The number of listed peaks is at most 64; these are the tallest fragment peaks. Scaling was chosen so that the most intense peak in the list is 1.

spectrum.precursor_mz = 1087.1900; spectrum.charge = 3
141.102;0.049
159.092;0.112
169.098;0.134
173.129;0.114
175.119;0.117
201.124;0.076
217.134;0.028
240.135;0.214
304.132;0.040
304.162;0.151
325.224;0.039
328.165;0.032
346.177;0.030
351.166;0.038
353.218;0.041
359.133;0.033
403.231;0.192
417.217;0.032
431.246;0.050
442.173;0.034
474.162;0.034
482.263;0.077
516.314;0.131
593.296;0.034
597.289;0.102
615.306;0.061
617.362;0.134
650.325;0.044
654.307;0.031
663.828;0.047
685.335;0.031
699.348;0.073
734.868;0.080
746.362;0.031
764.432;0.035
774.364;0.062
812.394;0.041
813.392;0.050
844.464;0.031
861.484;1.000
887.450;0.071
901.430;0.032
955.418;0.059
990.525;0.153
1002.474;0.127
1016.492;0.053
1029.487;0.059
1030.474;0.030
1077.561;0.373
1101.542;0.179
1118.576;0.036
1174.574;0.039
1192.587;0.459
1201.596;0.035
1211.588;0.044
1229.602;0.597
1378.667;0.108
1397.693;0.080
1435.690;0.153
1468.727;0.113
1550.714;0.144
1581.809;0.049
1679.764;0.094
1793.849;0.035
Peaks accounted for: 141.102 -> PA-CO internal; 159.092 -> imm(W); 169.098 -> PA internal; 175.119 -> y(1); 240.135 -> PAA internal; 304.162 -> y(2); 328.165 -> PFT-H2O internal; 346.177 -> PFT internal; 353.218 -> PAAL internal; 359.133 -> DGW internal; 403.231 -> y(3); 431.246 -> y(7)++; 474.162 -> DGWD internal; 482.263 -> PAALE internal; 516.314 -> y(4); 597.289 -> PAALED internal; 617.362 -> y(5); 764.432 -> y(6); 844.464 -> y(7)-NH3; 861.484 -> y(7); 990.525 -> y(8); 1016.492 -> y(18)++; 1077.561 -> y(9); 1174.574 -> y(10)-H2O; 1192.587 -> y(10); 1378.667 -> y(11); 1435.690 -> y(12); 1550.714 -> y(13); 1679.764 -> y(14)
Likeliest peptide: [+43.0058]-VC[+57.0215]IYGHLDVQPAALEDGWDSEPFTLVER
Est. probability: 0.99
Mods: carbamylation on the N-terminus and carbamidomethylation on C2; Monoisotopic mass: 3258.5292 Da; Share of listed intensity explained: 63%; Backbone bonds with an ion: 15 of 27; Source protein: Cytosolic non-specific dipeptidase (CNDP2, Q96KP4); Protein positions: 94-121; Precursor neutral mass: 3258.548 Da; Stretches of unproven order: V1-Q10, P11-L14

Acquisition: Sample source (organism): Homo sapiens. Ion dissociation was performed by HCD.